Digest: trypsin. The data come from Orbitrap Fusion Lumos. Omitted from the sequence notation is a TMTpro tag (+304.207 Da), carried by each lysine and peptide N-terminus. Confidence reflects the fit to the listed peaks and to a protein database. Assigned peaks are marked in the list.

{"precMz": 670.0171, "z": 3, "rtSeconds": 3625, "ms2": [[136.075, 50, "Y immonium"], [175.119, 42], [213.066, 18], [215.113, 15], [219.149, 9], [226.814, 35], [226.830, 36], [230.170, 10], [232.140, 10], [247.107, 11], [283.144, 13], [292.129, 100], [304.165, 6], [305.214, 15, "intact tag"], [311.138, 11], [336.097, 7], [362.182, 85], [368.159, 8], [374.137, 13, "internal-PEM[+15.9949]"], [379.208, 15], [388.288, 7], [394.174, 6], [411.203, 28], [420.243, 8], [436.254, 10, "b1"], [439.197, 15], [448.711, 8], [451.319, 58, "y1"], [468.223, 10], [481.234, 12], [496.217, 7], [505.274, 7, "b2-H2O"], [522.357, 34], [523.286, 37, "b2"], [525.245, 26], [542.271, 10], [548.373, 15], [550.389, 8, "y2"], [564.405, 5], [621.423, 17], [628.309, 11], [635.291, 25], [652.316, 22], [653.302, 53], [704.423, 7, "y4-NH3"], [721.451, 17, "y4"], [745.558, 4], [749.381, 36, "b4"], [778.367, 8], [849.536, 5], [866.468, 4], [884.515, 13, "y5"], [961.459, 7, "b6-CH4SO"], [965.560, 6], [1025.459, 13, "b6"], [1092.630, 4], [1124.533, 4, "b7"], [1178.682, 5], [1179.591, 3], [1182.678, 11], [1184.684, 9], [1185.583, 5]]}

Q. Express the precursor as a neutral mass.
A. Evaluating 3 × (m/z − 1.00728) gives 2007.029 Da.

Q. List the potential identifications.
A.
1) MSPEM[+15.9949]EVYGNVK - very high

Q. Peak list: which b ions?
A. b1, b2, b4, b6 and b7.

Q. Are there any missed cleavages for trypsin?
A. None.

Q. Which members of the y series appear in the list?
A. y1, y2, y4 and y5.